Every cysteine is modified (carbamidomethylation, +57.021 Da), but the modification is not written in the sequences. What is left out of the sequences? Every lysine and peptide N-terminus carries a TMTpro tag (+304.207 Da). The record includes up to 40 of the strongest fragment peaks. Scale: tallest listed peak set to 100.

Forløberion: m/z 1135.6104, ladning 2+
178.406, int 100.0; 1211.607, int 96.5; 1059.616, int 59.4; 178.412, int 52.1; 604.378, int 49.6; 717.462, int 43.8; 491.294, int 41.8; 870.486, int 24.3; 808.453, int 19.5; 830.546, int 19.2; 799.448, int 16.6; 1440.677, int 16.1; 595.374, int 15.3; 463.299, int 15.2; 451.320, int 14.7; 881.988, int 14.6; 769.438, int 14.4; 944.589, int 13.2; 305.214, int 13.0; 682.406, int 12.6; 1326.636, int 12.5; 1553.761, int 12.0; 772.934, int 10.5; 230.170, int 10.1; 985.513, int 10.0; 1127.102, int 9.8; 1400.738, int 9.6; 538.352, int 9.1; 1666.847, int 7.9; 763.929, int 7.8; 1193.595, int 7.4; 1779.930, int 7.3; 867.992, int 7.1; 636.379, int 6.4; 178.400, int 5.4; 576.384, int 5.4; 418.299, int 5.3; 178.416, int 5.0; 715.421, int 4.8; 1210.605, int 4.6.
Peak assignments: 305.214: tag ion; 451.320: y1; 463.299: a1; 491.294: b1; 538.352: y2; 576.384: a2; 595.374: y3; 604.378: b2; 682.406: y4; 717.462: b3; 769.438: y5; 830.546: b4; 870.486: y6; 944.589: b5; 985.513: y7; 1059.616: b6; 1127.102: precursor-NH3²⁺; 1193.595: y9-H2O; 1211.607: y9; 1326.636: y10; 1400.738: b9; 1440.677: y11; 1553.761: y12; 1666.847: y13; 1779.930: y14
Call: WLLLNDPEDTSSGSK - 99%
PTMs: only the fixed ones
Formula: C88[13C]14H162N20[15N]4O33
Calculated mass: 2269.2087 Da
Precursor error: -1.1 ppm
Share of listed intensity explained: 67%
Bonds covered: 13 of 14
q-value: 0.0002
Precursor neutral mass: 2269.206 Da
Order not fixed by the main ion series: P7-E8

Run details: Source organism: Homo sapiens. Conditions of this sample: strain: HCT116; material: cell lysate; extract: soluble fraction after 48-58 °C heat gradient; multiplexed treatments: water control, O-acetyl-ADP-ribose, ADP-ribose, nicotinamide, NAD, AMP (1 mM each). Protease: trypsin. Data were collected with HCD fragmentation on Orbitrap Fusion Lumos.